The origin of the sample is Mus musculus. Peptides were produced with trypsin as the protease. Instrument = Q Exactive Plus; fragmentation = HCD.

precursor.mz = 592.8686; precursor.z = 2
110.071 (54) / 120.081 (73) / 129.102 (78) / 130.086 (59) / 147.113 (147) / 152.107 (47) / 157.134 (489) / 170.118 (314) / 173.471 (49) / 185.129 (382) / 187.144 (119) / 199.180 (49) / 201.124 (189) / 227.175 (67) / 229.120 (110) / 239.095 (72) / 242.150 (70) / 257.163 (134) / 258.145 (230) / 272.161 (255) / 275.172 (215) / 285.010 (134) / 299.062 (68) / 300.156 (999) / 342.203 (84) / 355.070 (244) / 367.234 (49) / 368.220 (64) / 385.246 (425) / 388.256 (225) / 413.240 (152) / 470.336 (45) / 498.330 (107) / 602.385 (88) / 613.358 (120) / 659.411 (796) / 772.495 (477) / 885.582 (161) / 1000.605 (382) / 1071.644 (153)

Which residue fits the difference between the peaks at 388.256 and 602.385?
The spacing of 214.129 matches lysine (K) with hydroxyisobutyrylation, whose residue mass is 214.132.

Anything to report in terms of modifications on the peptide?
Yes, report hydroxyisobutyrylation on K7.

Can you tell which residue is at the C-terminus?
K = lysine.

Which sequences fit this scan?
  LADLLGK[hydroxyisobutyryl]IQK (highly likely)

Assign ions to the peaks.
129.102 → y1-H2O
130.086 → y1-NH3
147.113 → y1
157.134 → a2
185.129 → b2
199.180 → internal-LL-CO
201.124 → internal-DL-CO
227.175 → internal-LL
229.120 → internal-DL
242.150 → internal-IQ
257.163 → y2-H2O
258.145 → y2-NH3
272.161 → a3
275.172 → y2
300.156 → b3
342.203 → internal-DLL
385.246 → a4
388.256 → y3
413.240 → b4
498.330 → internal-LLGK[hydroxyisobutyryl]
602.385 → y4
659.411 → y5
772.495 → y6
885.582 → y7
1000.605 → y8
1071.644 → y9

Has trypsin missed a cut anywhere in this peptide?
Missed cleavages: none.

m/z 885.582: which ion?
m/z: 885.582 | Ion: y7 | Description: the last 7 residues (LLGKIQK), charge 1+